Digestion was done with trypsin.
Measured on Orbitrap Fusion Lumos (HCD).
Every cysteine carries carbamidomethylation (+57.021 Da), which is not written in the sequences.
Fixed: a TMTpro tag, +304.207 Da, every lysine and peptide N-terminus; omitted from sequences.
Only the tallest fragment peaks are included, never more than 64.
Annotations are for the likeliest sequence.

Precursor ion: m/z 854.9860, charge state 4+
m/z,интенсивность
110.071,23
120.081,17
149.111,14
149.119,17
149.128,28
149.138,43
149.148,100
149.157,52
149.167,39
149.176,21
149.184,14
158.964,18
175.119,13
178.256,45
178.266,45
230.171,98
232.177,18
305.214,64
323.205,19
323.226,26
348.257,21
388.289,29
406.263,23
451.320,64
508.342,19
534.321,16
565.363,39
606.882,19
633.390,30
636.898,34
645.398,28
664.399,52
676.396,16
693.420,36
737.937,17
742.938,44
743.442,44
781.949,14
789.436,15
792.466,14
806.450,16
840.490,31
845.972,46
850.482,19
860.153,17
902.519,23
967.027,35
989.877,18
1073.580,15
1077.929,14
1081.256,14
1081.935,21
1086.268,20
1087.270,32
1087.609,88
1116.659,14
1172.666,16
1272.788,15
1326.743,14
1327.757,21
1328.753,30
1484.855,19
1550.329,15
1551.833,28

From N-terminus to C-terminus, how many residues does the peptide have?
Number of residues: 18.

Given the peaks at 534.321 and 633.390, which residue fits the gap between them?
A difference of 99.069 is observed; it matches valine (V), residue mass 99.068.

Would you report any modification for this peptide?
No, there is none to report.

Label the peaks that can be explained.
451.320 is y(1) +K; 565.363 is y(2) +N; 693.420 is y(3) +Q; 840.490 is y(4) +F; 1272.788 is y(5) +K; 636.898 is y(5)++; 1484.855 is y(7) +PD; 742.938 is y(7)++; 406.263 is b(1) +T; 534.321 is b(2) +Q; 633.390 is b(3) +V; 606.882 is b(5)++ +FK; 664.399 is b(6)++ +D; 737.937 is b(7)++ +F; 845.972 is b(9)++ +SE; 902.519 is b(10)++ +L; 967.027 is b(11)++ +E; 676.396 is y(3)-NH3; 850.482 is parent-H2O++++; 120.081 is immonium F; 305.214 is cleaved tag; 743.442 is y(7)++ isotope

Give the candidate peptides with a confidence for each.
TQVFKDFSELEPDKFQNK
Confidence: near certain

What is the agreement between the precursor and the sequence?
With a calculated m/z of 854.9856, the error comes to +0.4 ppm.

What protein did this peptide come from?
Glycogen phosphorylase, liver form (Pygl, Q9ET01), residues 466 to 483.

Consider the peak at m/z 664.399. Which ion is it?
m/z 664.399 is due to b(6)++, that is, the first 6 residues (TQVFKD), charge 2+.